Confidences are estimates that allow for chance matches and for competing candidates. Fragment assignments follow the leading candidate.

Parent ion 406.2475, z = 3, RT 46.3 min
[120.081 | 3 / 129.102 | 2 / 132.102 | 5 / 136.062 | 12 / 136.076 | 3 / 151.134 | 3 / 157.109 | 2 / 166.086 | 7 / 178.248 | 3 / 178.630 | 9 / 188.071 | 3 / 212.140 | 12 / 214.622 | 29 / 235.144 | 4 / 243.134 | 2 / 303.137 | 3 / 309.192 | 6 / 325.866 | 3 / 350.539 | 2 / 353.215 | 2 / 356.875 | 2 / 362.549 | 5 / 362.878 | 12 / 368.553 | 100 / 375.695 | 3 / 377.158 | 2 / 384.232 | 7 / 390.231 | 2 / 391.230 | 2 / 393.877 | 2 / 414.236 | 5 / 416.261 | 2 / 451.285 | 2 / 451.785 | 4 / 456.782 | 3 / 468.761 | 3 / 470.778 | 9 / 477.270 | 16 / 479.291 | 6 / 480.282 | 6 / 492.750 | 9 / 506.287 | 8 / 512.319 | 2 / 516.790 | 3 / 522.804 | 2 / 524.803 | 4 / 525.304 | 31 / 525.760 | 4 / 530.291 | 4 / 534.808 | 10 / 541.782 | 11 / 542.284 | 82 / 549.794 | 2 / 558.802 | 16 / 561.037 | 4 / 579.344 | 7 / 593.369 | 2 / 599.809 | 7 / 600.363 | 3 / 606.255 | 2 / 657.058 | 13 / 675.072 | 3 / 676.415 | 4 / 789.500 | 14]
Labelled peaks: 132.102 (y1 +L), 789.500 (y6), 157.109 (b2^2+ +RR), 214.622 (b3^2+ +D), 479.291 (b7^2+), 243.134 (y2-NH3), 512.319 (y4-NH3), 414.236 (b6-NH3^2+), 470.778 (b7-NH3^2+), 534.808 (b8-NH3^2+), 120.081 (imm F)
Putative IDs:
- RRDFLRLQL (0.95)
Chemical formula: C54H93N19O13
Calculated mass: 1215.7200 Da
Precursor error: +0.5 ppm
Explained intensity: 16%
Cleavages seen: 4 of 8
Protein's organism: Homo sapiens
Neutral mass: 1215.721 Da

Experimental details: Species sampled: Homo sapiens. Sample conditions: material: CD34-enriched hematopoietic progenitor cells from mobilized blood; clinical group: benign (no hematological malignancy); extract: HLA class I peptides (W6/32 immunoaffinity); method: nano-LC-MS/MS, Orbitrap Fusion Lumos, CID, positive. The peptides were analyzed without enzymatic digestion. The fragmentation method was CID.